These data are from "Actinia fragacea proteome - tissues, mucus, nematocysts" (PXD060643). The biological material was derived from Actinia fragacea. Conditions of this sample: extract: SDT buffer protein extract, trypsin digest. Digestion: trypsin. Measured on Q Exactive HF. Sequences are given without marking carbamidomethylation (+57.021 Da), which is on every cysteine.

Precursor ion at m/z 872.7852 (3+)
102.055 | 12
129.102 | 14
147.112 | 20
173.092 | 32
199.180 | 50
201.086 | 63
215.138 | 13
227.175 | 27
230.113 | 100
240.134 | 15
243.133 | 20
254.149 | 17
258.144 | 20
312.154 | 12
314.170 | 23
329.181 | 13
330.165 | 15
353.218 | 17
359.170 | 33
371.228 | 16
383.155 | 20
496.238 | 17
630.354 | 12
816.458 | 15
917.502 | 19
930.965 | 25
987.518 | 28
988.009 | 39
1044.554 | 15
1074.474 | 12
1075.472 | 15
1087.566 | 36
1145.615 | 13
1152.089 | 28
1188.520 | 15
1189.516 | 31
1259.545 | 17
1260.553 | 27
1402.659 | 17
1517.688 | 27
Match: AEIESLLNAEDTGKDLTSVQNLQK, 0.90
PTMs: none
Chemical formula: C110H186N30O43
Mass error: +1.8 ppm
Explained intensity: 39%
Bonds covered: 9 of 23
Protein match: Spectrin alpha chain, non-erythrocytic 1-like (LOC116308157, A0A6P8J9G7)
Order taken from the database: A1-E2, S5-L7, N8-K14, D15-L16, S18-V19, Q20-Q23
Annotation: 102.06 (immonium E), 129.10 (y1-H2O), 147.11 (y1), 173.09 (a2), 201.09 (b2), 258.14 (y2-NH3), 312.15 (int. IES-H2O), 314.17 (b3), 330.17 (int. IES), 371.23 (y3-NH3), 630.35 (y5), 816.46 (y7), 917.50 (y8), 930.97 (y17²⁺), 1087.57 (y20²⁺), 1145.62 (y10), 1152.09 (y21²⁺)